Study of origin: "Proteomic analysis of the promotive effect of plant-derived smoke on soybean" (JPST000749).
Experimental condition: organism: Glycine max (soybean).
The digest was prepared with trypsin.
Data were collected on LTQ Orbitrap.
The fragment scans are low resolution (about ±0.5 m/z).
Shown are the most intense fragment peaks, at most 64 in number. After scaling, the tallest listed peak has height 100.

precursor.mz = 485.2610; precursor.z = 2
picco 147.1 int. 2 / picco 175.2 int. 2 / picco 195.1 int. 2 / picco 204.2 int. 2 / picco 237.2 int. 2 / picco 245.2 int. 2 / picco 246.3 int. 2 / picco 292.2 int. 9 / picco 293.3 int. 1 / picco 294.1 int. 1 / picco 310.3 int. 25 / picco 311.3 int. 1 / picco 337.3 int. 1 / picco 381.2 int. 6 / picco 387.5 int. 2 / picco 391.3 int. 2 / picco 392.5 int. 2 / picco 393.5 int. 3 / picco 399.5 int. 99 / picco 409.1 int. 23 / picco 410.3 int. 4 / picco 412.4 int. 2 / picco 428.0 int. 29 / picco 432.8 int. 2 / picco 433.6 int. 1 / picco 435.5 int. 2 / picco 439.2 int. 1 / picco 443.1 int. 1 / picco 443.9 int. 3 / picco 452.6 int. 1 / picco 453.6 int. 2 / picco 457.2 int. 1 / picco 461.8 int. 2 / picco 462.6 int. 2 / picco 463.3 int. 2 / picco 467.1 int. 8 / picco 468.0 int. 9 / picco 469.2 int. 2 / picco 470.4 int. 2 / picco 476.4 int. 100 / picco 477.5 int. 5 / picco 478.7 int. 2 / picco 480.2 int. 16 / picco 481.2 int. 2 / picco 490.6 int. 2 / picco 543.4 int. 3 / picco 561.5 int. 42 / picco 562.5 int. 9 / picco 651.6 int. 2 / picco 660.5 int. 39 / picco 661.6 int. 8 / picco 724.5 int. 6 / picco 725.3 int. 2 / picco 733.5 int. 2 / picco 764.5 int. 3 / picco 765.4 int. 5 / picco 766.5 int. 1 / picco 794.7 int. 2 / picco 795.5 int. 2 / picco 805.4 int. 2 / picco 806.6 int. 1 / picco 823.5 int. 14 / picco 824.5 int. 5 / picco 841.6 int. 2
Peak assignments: 147.1 is y1 +K, 393.5 is y3 +FV, 561.5 is y5 +AP, 660.5 is y6 +V, 399.5 is y7^2+ +H, 428.0 is y8^2+ +G, 310.3 is b3 +DGH, 409.1 is b4 +V, 480.2 is b5 +A, 724.5 is b7 +PF, 823.5 is b8 +V, 292.2 is b3-18, 391.3 is b4-18, 805.4 is b8-18, 476.4 is parent-18^2+, 410.3 is b4 iso1, 481.2 is b5 iso1, 562.5 is y5 iso1, 661.6 is y6 iso1, 725.3 is b7 iso1, 806.6 is b8-18 iso1, 824.5 is b8 iso1
Possible identities:
#1 DGHVAPFVK 99%
PTMs: none
Elemental formula: C45H68N12O12
Share of listed intensity explained: 81%
Neutral mass: 968.507 Da
Order not fixed by the main ion series: none